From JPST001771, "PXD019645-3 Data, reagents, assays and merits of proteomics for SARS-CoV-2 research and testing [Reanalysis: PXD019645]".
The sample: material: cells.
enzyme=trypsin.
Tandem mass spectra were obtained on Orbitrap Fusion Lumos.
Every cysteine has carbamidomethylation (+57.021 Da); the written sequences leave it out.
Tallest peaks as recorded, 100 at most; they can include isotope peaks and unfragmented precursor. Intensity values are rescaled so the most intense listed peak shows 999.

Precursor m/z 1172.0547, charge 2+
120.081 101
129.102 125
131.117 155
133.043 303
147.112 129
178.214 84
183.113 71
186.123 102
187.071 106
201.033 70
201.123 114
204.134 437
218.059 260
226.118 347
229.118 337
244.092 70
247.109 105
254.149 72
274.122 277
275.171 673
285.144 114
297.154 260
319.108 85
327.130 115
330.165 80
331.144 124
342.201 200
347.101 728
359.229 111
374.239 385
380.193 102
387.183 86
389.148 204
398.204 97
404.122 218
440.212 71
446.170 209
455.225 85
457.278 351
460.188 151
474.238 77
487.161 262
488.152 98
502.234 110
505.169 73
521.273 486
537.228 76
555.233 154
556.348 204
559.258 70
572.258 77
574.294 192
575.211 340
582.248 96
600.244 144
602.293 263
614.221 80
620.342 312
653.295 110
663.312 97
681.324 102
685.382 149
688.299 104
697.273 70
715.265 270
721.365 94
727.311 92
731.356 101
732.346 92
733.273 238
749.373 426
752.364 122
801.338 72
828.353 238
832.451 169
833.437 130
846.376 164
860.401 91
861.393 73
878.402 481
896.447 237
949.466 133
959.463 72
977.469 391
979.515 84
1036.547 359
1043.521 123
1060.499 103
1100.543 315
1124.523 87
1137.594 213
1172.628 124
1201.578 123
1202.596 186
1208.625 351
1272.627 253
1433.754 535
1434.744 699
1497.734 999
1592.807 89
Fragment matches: 120.081 imm F, 129.102 y1-H2O, 133.043 imm C(cam), 147.112 y1, 186.123 y2-H2O, 201.123 a2, 204.134 y2, 229.118 b2, 244.092 internal GEG, 275.171 y3, 297.154 internal PQA, 331.144 internal ICG, 342.201 b3, 347.101 internal CGE, 374.239 y4, 389.148 internal DIC, 398.204 internal TPQA, 404.122 internal CGEG, 446.170 internal DICG, 455.225 internal PQATG, 457.278 y5-CH4SO, 460.188 internal ICGE, 474.238 a4, 502.234 b4, 521.273 y5, 556.348 y6-CH4SO, 559.258 b5, 602.293 internal PQATGF, 620.342 y6, 685.382 y7-CH4SO, 688.299 b6, 727.311 b7-H2O, 732.346 y7-NH3, 749.373 y7, 828.353 b8-H2O, 832.451 y8-CH4SO, 846.376 b8, 896.447 y8, 1036.547 y10-CH4SO, 1043.521 y9, 1100.543 y10, 1137.594 y11-CH4SO, 1201.578 y11, 1208.625 y12-CH4SO, 1272.627 y12, 1497.734 y14
Peptide call: LDICGEGTPQATGFFEVM[+15.9949]VAGK (prob. 0.99)
PTMs: oxidation on M18
Intensity explained: 57%
Bonds covered: 18 of 21
Measured neutral mass: 2342.095 Da
Residues the ladder does not order: L1-D2, G7-T8, P9-Q10